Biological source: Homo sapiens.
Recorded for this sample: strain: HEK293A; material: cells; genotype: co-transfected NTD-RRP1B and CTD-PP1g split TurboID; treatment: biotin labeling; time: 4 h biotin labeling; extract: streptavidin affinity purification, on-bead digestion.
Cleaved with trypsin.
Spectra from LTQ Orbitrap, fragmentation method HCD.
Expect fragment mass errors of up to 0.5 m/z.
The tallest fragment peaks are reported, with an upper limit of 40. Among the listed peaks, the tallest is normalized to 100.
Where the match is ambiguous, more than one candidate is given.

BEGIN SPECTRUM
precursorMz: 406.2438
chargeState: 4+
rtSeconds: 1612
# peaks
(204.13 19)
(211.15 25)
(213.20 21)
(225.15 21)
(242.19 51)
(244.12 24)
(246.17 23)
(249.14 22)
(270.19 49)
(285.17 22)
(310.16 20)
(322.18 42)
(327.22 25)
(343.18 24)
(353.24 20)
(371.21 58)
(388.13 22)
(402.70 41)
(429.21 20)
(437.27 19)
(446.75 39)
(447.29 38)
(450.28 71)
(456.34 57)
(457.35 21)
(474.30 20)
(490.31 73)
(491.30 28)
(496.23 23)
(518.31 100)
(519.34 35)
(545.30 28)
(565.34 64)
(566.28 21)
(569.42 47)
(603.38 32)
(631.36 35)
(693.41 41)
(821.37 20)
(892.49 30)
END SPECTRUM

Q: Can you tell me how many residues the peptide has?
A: 13 residues.

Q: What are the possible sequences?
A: RLTFLVAQKDFRK
How sure: 99%

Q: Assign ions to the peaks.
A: 450.28 y3 +FRK, 565.34 y4 +D, 693.41 y5 +K, 821.37 y6 +Q, 892.49 y7 +A, 446.75 y7²⁺, 496.23 y8²⁺ +V, 270.19 b2 +RL, 371.21 b3 +T, 518.31 b4 +F, 631.36 b5 +L, 285.17 y2-H2O, 456.34 b8-H2O²⁺, 242.19 a2, 343.18 a3, 353.24 b3-H2O or b9³⁺, 519.34 b4 13C, 566.28 y4 13C

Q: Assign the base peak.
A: Ion b4 is the peak at m/z 518.31: the first 4 residues (RLTF), charge 1+.

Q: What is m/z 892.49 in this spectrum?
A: Peak at m/z 892.49, assigned y7: the last 7 residues (AQKDFRK), charge 1+.